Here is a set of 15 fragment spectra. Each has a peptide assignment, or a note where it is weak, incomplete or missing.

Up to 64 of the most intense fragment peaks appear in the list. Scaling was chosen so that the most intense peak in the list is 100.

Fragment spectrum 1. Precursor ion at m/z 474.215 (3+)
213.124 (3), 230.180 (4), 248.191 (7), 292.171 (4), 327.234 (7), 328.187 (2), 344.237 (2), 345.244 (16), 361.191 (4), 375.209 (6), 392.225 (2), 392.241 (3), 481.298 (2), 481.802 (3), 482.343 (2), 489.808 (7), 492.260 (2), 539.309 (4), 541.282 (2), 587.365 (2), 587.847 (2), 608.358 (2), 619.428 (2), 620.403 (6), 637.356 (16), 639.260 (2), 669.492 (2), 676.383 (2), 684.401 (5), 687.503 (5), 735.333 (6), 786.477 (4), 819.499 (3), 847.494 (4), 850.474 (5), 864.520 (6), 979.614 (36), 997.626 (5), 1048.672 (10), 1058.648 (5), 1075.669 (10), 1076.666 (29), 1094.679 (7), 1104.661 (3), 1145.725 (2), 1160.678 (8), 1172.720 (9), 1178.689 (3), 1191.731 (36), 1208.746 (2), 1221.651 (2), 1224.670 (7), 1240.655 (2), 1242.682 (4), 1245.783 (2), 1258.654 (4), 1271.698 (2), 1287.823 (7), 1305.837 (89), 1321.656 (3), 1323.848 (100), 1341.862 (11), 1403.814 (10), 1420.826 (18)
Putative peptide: R[Label:13C(6)]ET[Phospho]PS[Phospho]PR[Label:13C(6)]PM[Oxidation]R[Label:13C(6)], probability 0.90
Modified residues: a heavy SILAC label on R1, phosphorylation on T3, phosphorylation on S5, a heavy SILAC label on R7, oxidation on M9 and a heavy SILAC label on R10
Measured neutral mass: 1419.623 Da
Order not fixed by the main ion series: R1-E2, T3-S5, M9-R10
Fragment ions:
375.209: b3-H3PO4
684.401: y5
850.474: y7-H3PO4
292.171: b2
213.124: y3²⁺
587.365: y4
328.187: y2
639.260: b5-H3PO4

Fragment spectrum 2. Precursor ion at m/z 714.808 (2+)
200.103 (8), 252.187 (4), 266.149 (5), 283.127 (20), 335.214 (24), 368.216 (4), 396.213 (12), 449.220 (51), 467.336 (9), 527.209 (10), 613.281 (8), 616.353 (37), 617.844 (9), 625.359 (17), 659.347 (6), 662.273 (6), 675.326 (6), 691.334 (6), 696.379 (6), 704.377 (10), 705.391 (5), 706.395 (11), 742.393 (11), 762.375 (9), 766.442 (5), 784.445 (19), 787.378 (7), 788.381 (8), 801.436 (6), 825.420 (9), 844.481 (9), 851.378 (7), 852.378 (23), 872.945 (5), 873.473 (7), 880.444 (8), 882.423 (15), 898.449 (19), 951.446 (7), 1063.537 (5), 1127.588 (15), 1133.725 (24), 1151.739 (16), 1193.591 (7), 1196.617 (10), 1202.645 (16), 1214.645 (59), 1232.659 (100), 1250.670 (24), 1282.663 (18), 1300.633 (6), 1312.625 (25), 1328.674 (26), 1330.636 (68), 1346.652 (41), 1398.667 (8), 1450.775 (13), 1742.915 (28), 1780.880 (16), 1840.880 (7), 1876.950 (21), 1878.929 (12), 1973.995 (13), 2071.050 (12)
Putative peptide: R[Label:13C(6)]GNDPLTS[Phospho]S[Phospho]PGR[Label:13C(6)], probability 0.40; alternatively R[Label:13C(6)]GNDPLT[Phospho]SS[Phospho]PGR[Label:13C(6)], probability 0.35; alternatively R[Label:13C(6)]GNDPLT[Phospho]S[Phospho]SPGR[Label:13C(6)], probability 0.15
Measured neutral mass: 1427.601 Da
Fragment ions, assuming the first:
449.220: b4
335.214: y3
882.423: y8-H3PO4
742.393: b7-H2O
659.347: b6

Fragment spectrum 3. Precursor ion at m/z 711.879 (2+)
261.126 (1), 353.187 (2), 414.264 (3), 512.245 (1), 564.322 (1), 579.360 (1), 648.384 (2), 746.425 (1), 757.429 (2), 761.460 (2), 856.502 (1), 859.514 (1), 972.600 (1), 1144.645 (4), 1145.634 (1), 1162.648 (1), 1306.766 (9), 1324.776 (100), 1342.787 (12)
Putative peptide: SNSLR[Label:13C(6)]LS[Phospho]LIGDR[Label:13C(6)], probability 0.90
Modified residues: a heavy SILAC label on R5, phosphorylation on S7 and a heavy SILAC label on R12
Measured neutral mass: 1421.743 Da
Order not fixed by the main ion series: S1-R5, L6-S7, G10-R12
Fragment ions:
1144.645: b11-H3PO4
761.460: y7-H3PO4
648.384: y6-H3PO4
353.187: y3
1145.634: b11-H3PO4+i
746.425: b7-H3PO4
972.600: b9-H3PO4
261.126: a3
579.360: y5
859.514: b8-H3PO4
564.322: b5

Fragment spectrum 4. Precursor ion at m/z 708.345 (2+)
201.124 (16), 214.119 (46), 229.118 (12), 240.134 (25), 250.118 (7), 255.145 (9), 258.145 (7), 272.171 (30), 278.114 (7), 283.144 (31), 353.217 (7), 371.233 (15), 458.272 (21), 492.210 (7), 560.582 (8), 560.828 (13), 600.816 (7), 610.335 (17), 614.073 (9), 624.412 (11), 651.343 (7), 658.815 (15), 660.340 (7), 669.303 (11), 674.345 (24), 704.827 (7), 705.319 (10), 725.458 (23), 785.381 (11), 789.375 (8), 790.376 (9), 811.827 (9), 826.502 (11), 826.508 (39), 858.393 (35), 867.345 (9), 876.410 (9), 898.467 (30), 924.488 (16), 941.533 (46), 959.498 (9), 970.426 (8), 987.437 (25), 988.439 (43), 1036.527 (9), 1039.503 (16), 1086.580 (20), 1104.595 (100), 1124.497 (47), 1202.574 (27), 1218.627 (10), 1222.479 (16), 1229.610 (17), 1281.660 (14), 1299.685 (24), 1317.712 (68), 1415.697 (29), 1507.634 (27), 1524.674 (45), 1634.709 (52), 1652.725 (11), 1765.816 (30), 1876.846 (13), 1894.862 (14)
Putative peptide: VNYDTTES[Phospho]K[Label:2H(4)]LR[Label:13C(6)], probability 0.80; alternatively VNYDTT[Phospho]ESK[Label:2H(4)]LR[Label:13C(6)], probability 0.15
Measured neutral mass: 1414.675 Da
Fragment ions, assuming the first:
1104.595: y9-H3PO4
214.119: b2
941.533: y8-H3PO4
1415.697: p
1202.574: y9
725.458: y6-H3PO4
924.488: y7
1039.503: y8
658.815: y10²⁺
624.412: y5-H3PO4
826.502: y7-H3PO4
1218.627: y10-H3PO4
492.210: b4

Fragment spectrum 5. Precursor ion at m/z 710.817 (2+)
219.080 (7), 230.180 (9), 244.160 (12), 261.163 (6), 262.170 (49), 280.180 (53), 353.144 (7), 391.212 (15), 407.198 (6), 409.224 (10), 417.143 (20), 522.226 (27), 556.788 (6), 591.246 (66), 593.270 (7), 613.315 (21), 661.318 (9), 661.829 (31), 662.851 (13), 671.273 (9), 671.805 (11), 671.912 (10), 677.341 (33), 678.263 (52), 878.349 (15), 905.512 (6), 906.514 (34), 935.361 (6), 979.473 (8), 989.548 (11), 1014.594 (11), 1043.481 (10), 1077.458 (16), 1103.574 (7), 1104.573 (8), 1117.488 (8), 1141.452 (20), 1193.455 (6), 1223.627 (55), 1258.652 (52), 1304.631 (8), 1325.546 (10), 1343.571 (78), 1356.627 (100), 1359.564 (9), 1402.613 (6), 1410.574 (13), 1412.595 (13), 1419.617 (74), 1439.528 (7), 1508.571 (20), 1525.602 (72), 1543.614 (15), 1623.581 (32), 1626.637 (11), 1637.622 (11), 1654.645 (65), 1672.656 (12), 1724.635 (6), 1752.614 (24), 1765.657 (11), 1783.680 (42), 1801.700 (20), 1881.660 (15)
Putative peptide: AM[Oxidation]DT[Phospho]PK[Label:2H(4)]PAGGDEK[Label:2H(4)], probability 0.90
Modified residues: oxidation on M2, phosphorylation on T4, a SILAC label on K6 and a SILAC label on K13
Measured neutral mass: 1419.619 Da
Order not fixed by the main ion series: A1-M2, D3-T4, P5-K6, P7-D11, E12-K13
Fragment ions:
280.180: y2
262.170: y2-H2O
906.514: y9
677.341: y7
661.829: p-H3PO4²⁺
417.143: b4-H3PO4
1141.452: b11
1077.458: b11-CH4SO
989.548: y10-H3PO4
1043.481: b11-H3PO4
1104.573: y11-H3PO4
593.270: y11-NH3²⁺
219.080: b2

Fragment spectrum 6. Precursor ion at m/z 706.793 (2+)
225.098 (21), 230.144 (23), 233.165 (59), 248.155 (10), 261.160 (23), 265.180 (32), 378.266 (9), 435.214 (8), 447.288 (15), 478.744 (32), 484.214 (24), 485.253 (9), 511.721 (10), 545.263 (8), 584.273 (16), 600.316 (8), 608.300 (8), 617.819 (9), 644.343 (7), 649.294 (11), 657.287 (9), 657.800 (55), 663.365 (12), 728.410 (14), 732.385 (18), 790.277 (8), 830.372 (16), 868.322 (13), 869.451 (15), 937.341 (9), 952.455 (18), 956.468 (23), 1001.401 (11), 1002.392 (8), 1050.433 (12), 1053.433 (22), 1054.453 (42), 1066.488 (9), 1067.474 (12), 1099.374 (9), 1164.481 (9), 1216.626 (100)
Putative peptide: FLSHS[Phospho]TDS[Phospho]LNK[Label:2H(4)], probability 0.95
Modified residues: phosphorylation on S5, phosphorylation on S8 and a SILAC label on K11
Measured neutral mass: 1411.571 Da
Order not fixed by the main ion series: F1-L2, S3-H4, S5-D7, N10-K11
Fragment ions:
233.165: a2
657.800: p-H3PO4²⁺
1054.453: y9-H3PO4
265.180: y2
484.214: y8-H3PO4²⁺
261.160: b2
225.098: int. SH
584.273: y10-H3PO4²⁺
447.288: y4-H3PO4
868.322: b7
663.365: y6-H3PO4
1050.433: b9-H3PO4
248.155: y2-NH3
1164.481: b10-H3PO4
485.253: b4
378.266: y3
937.341: b8-H3PO4
545.263: y4

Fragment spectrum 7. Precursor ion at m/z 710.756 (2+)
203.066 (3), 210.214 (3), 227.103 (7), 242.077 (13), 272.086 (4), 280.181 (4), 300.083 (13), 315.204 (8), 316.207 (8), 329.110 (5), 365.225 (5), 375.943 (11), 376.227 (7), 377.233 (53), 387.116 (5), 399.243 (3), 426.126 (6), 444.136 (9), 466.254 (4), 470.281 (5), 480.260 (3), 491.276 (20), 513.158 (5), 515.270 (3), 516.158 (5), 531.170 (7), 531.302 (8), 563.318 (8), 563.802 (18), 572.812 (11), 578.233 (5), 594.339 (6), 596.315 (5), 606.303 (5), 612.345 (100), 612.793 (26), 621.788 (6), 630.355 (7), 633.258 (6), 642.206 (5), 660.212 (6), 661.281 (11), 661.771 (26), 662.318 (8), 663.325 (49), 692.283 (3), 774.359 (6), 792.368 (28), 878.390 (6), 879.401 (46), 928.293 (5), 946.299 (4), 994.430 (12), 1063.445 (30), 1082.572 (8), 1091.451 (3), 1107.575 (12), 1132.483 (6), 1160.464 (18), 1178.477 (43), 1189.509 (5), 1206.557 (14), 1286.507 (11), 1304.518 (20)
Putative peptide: GSDS[Phospho]DSEGDNPEK[Label:2H(4)], probability 0.60; alternatively GS[Phospho]DSDSEGDNPEK[Label:2H(4)], probability 0.35
Measured neutral mass: 1419.497 Da
Fragment ions, assuming the first:
377.233: y3
663.325: y6
879.401: y8
1178.477: y11-H3PO4
1063.445: y10-H3PO4
792.368: y7
661.771: p-H3PO4²⁺
491.276: y4
242.077: b3-H2O
994.430: y9
444.136: b5-H3PO4
227.103: int. PE
531.170: b6-H3PO4
633.258: y12-H3PO4²⁺
660.212: b7-H3PO4
774.359: y7-H2O
329.110: b4-H3PO4
606.303: y5
280.181: y2
946.299: b10-H3PO4
203.066: int. SD

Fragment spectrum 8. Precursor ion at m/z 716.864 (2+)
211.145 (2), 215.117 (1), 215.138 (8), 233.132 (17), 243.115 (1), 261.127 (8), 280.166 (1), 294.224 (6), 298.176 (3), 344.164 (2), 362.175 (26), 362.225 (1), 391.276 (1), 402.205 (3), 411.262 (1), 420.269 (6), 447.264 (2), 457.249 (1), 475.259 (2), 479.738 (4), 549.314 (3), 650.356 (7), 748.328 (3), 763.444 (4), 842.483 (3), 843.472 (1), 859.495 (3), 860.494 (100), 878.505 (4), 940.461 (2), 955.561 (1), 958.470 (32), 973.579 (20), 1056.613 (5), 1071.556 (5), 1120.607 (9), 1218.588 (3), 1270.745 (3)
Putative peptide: TLM[Oxidation]LPLTEGS[Phospho]LR[Label:13C(6)], probability 0.90; alternatively TLM[Oxidation]LPLT[Phospho]EGSLR[Label:13C(6)], probability 0.05
Modified residues: oxidation on M3, phosphorylation on S10 and a heavy SILAC label on R12
Measured neutral mass: 1431.713 Da
Order not fixed by the main ion series: T1-L2, P5-L6, T7-S10, L11-R12
Fragment ions, assuming the first:
860.494: y8-H3PO4
958.470: y8
362.175: b3
973.579: y9-H3PO4
233.132: int. LM[Oxidation]-CO
1120.607: y10-H3PO4
215.138: b2
261.127: int. LM[Oxidation]
650.356: y6-H3PO4
420.269: y4-H3PO4
294.224: y2
1071.556: y9
763.444: y7-H3PO4
479.738: y8²⁺
748.328: y6
1218.588: y10
549.314: y5-H3PO4
298.176: b3-CH4SO
344.164: b3-H2O
475.259: b4
211.145: int. LP
447.264: a4
940.461: y8-H2O
457.249: b4-H2O
411.262: b4-CH4SO

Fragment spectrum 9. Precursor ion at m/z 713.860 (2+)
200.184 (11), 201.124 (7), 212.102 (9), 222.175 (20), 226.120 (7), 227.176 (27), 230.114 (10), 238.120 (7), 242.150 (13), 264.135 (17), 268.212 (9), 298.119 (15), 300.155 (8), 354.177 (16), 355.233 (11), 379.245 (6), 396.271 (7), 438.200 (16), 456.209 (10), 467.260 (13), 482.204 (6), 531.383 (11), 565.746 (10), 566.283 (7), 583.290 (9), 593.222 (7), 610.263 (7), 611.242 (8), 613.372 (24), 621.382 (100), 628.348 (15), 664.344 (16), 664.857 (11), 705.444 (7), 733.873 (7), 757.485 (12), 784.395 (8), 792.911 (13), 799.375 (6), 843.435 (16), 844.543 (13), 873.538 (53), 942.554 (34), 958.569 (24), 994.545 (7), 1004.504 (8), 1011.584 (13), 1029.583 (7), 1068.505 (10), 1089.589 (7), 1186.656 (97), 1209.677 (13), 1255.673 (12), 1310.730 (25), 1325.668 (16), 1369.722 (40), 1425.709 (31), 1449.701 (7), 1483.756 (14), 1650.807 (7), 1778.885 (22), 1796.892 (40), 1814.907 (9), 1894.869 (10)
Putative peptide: TPTSS[Phospho]PASSPLVAK[Label:2H(4)], probability 0.80; alternatively TPTS[Phospho]SPASSPLVAK[Label:2H(4)], probability 0.15
Measured neutral mass: 1425.705 Da
Fragment ions, assuming the first:
873.538: y9
942.554: y10-H3PO4
222.175: y2
1325.668: y13
531.383: y5
456.209: b5-H3PO4
300.155: b3
705.444: y7
1029.583: y11-H3PO4

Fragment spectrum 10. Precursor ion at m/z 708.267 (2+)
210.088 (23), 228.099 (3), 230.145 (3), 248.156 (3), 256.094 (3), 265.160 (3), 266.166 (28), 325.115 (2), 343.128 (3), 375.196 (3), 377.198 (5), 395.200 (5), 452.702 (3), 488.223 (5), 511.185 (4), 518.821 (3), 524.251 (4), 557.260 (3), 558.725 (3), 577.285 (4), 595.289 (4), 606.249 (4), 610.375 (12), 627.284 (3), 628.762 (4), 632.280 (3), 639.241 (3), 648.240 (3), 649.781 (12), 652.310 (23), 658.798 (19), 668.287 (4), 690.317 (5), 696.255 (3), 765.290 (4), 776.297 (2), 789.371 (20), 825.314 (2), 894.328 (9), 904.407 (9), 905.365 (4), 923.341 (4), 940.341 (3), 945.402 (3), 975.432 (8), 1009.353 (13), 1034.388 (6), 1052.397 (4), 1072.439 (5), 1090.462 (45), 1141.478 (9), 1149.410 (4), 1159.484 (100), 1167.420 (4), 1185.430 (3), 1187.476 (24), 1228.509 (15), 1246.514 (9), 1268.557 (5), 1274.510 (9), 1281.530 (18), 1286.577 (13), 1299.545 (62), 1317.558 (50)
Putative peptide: ASS[Phospho]DADHGAEEDK[Label:2H(4)], probability 0.95; alternatively AS[Phospho]SDADHGAEEDK[Label:2H(4)], probability 0.05
Modified residues: phosphorylation on S3 and a SILAC label on K13
Measured neutral mass: 1414.519 Da
Order not fixed by the main ion series: A1-S3, D12-K13
Fragment ions, assuming the first:
1159.484: y11-H3PO4
1090.462: y10
266.166: y2
652.310: y6
789.371: y7
1246.514: y12-H3PO4
975.432: y9
488.223: y9²⁺
377.198: y3-H2O
1052.397: b11-H3PO4
524.251: y4
577.285: y5-H2O
1167.420: b12-H3PO4
595.289: y5
452.702: y8²⁺
343.128: b4-H3PO4
248.156: y2-H2O
228.099: b3-H3PO4

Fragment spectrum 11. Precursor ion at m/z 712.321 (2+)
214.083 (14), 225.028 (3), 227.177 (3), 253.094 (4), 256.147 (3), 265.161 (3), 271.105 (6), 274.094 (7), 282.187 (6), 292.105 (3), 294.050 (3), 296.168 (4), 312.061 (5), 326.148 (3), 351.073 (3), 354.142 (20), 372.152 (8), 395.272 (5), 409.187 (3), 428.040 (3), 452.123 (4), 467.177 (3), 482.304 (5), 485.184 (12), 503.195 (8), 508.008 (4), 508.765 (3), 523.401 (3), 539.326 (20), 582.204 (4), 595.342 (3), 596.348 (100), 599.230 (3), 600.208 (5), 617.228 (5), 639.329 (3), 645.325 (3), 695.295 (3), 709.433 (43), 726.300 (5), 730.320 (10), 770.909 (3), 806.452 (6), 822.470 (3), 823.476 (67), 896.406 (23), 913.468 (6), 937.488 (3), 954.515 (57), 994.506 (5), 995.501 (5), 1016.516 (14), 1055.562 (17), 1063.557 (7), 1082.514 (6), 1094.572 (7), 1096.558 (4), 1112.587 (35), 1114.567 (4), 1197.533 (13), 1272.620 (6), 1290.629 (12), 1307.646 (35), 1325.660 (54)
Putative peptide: S[Phospho]GSGTMNLGGSLTR[Label:13C(6)], probability 0.85; alternatively SGS[Phospho]GTMNLGGSLTR[Label:13C(6)], probability 0.15
Modified residues: phosphorylation on S1 and a heavy SILAC label on R14
Measured neutral mass: 1422.627 Da
Order not fixed by the main ion series: S1-G2, T13-R14
Fragment ions, assuming the first:
596.348: y6
823.476: y8
954.515: y9
709.433: y7
1112.587: y11
539.326: y5
1055.562: y10
214.083: b3-H3PO4
730.320: b8-H3PO4
372.152: b5-H3PO4
503.195: b6-H3PO4
1094.572: y11-H2O
282.187: y2
271.105: b4-H3PO4
806.452: y8-NH3
395.272: y3
482.304: y4
312.061: b3
452.123: b5-H2O
265.161: y2-NH3
937.488: y9-NH3
351.073: b4-H2O
294.050: b3-H2O
225.028: b2

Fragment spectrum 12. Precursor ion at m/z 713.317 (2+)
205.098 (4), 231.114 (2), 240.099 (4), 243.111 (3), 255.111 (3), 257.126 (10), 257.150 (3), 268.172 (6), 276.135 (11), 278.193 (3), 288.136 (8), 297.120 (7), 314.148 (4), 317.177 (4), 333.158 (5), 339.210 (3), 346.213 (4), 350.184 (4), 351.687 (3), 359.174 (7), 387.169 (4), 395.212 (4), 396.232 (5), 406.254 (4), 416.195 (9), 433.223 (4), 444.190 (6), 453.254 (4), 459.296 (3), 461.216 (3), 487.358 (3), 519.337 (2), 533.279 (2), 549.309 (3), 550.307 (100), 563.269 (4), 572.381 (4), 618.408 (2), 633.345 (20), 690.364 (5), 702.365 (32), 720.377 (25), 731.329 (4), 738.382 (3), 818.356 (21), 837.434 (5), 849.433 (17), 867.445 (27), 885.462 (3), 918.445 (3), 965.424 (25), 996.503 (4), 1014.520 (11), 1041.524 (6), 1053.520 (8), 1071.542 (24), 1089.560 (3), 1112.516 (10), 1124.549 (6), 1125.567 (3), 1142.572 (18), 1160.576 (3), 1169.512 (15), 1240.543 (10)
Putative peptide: GQAGFFST[Phospho]PGGASR[Label:13C(6)], probability 0.99
Modified residues: phosphorylation on T8 and a heavy SILAC label on R14
Measured neutral mass: 1424.619 Da
Order not fixed by the main ion series: G1-Q2, S13-R14
Fragment ions:
550.307: y6
867.445: y9-H3PO4
965.424: y9
720.377: y8-H3PO4
1071.542: y11-H3PO4
818.356: y8
633.345: y7-H3PO4
1142.572: y12-H3PO4
1169.512: y11
1014.520: y10-H3PO4
276.135: int. AGF
1240.543: y12
257.126: b3
297.120: b4-NH3
268.172: y2
444.190: b5-NH3
396.232: y4
317.177: y7-H3PO4²⁺
240.099: b3-NH3
433.223: a5
314.148: b4
205.098: int. GF
731.329: y7
453.254: y5
339.210: y3
461.216: b5
533.279: y6-NH3

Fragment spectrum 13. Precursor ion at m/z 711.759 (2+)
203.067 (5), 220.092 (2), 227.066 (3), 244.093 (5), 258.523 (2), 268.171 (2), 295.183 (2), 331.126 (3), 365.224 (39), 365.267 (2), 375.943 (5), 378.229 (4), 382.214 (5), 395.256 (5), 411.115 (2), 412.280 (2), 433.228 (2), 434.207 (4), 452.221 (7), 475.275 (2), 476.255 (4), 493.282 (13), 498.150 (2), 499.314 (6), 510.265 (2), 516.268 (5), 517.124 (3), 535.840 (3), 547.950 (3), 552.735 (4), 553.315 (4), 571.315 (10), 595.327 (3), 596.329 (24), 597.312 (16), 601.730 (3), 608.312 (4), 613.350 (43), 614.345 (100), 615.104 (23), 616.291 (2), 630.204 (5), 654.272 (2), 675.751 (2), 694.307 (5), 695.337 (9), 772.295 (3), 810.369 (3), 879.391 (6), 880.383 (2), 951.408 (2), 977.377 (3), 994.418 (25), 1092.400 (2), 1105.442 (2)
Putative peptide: SDQDS[Phospho]DSDQPSR[Label:13C(6)], probability 0.99
Modified residues: phosphorylation on S5 and a heavy SILAC label on R12
Measured neutral mass: 1421.503 Da
Order not fixed by the main ion series: S1-D2, S11-R12
Fragment ions:
365.224: y3
994.418: y9-H3PO4
493.282: y4
695.337: y6
879.391: y8-H3PO4
630.204: b6-H3PO4
203.067: b2
476.255: y4-NH3
608.312: y5
601.730: y10-H2O²⁺
977.377: y8
810.369: y7
331.126: b3
268.171: y2
475.275: y4-H2O
880.383: y8-H3PO4+i
1092.400: y9

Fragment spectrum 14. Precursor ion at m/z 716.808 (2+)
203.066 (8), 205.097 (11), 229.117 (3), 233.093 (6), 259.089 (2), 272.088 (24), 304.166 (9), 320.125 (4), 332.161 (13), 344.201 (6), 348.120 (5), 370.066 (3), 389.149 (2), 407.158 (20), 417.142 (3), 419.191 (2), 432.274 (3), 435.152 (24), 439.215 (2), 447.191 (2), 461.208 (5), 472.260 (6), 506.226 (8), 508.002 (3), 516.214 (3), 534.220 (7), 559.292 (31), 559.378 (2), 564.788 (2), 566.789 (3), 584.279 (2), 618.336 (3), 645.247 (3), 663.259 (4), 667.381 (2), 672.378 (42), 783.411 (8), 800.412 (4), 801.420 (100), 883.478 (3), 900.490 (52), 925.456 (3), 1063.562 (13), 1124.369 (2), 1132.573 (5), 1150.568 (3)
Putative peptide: SDS[Phospho]YVELSQYR[Label:13C(6)], probability 0.90; alternatively S[Phospho]DSYVELSQYR[Label:13C(6)], probability 0.05
Modified residues: phosphorylation on S3 and a heavy SILAC label on R11
Measured neutral mass: 1431.601 Da
Order not fixed by the main ion series: S1-D2, Y10-R11
Fragment ions, assuming the first:
801.420: y6
900.490: y7
672.378: y5
559.292: y4
435.152: b4-H3PO4
272.088: b3-H3PO4
1063.562: y8
783.411: y6-H2O
203.066: b2
534.220: b5-H3PO4
472.260: y3
344.201: y2
1132.573: y9-H3PO4
663.259: b6-H3PO4
370.066: b3
566.789: y9-H3PO4²⁺
229.117: int. VE

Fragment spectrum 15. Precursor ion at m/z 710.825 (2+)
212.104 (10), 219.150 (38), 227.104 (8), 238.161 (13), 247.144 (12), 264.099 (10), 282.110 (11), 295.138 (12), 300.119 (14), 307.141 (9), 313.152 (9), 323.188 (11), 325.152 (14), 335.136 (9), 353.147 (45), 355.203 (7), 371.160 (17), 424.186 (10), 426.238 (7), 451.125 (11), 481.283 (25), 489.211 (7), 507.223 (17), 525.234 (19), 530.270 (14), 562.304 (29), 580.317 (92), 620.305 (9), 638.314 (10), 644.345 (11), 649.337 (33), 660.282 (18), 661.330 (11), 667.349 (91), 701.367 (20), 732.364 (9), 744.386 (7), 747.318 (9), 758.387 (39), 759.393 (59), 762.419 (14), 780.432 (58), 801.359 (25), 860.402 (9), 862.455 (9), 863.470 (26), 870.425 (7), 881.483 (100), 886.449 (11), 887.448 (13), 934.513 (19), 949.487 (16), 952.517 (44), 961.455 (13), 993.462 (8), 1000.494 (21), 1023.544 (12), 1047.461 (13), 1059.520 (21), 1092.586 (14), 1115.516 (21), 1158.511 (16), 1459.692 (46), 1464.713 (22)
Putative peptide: ETS[Phospho]AATLSPGASSR[Label:13C(6)], probability 0.70; alternatively ET[Phospho]SAATLSPGASSR[Label:13C(6)], probability 0.30
Measured neutral mass: 1419.635 Da
Fragment ions, assuming the first:
881.483: y9
580.317: y6
667.349: y7
780.432: y8
952.517: y10
649.337: y7-H2O
562.304: y6-H2O
863.470: y9-H2O
934.513: y10-H2O
371.160: b4-H3PO4
300.119: b3-H3PO4
762.419: y8-H2O
1092.586: y12-H3PO4
1023.544: y11
451.125: b4-H2O
313.152: int. SPGA
426.238: y4
355.203: y3

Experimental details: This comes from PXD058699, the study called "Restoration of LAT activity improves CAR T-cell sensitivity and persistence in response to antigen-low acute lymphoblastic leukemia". The sample was sourced from Homo sapiens. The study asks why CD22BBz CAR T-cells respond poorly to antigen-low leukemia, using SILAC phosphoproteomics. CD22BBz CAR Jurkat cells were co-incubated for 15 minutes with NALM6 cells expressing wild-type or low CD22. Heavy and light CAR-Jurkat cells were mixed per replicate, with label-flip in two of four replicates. Peptides were generated by digestion with trypsin. The measurements were made on Q Exactive HF-X. Fragment m/z values are singly charged equivalents where a charge could be assigned, and as recorded otherwise.